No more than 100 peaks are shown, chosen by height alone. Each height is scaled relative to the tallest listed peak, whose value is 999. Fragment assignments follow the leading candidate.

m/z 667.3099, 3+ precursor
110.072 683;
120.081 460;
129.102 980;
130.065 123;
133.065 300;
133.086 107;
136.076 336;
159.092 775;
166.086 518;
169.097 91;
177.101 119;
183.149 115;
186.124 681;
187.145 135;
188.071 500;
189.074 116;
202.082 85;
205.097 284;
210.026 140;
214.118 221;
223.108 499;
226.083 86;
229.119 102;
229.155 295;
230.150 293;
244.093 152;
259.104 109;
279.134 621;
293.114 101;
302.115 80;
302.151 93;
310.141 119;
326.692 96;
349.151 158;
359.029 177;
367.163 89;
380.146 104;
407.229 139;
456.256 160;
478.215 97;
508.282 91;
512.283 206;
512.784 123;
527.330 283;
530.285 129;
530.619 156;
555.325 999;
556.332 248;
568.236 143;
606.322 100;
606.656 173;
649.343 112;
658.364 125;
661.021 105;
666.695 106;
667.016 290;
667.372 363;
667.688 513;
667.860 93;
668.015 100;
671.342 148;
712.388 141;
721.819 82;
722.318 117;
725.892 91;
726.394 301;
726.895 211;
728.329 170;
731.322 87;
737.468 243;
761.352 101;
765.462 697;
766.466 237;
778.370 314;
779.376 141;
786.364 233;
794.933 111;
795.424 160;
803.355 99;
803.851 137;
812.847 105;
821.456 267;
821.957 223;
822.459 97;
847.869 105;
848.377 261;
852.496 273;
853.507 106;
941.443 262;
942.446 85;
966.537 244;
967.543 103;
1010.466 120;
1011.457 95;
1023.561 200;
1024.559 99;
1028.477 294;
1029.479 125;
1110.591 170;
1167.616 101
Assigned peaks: 159.092 -> immonium W | 186.124 -> a2 | 279.134 -> y2 | 136.076 -> immonium Y | 1028.477 -> b9 | 941.443 -> b8 | 786.364 -> y6 | 214.118 -> b2 | 671.342 -> y5 | 407.229 -> y3 | 1029.479 -> b9 M+1 | 1010.466 -> b9-H2O | 380.146 -> internal DYT | 478.215 -> y7-NH3^2 | 1011.457 -> b9-NH3 | 942.446 -> b8 M+1
Sequences that fit:
* NVIRNDNDSWDYTKPY (confidence 99%)
Mods: none | Formula: C88H126N24O30 | Calculated mass: 1998.9072 Da | Bonds covered: 7 of 15 | From protein: Heterogeneous nuclear ribonucleoprotein L-like (HNRNPLL, Q8WVV9) | Species: Homo sapiens | Neutral mass: 1998.908 Da

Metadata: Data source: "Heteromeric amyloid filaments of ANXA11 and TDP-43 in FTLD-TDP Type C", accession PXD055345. The specimen is from Homo sapiens. Cleaved with chymotrypsin. Fragmentation: HCD; instrument: Q Exactive Plus.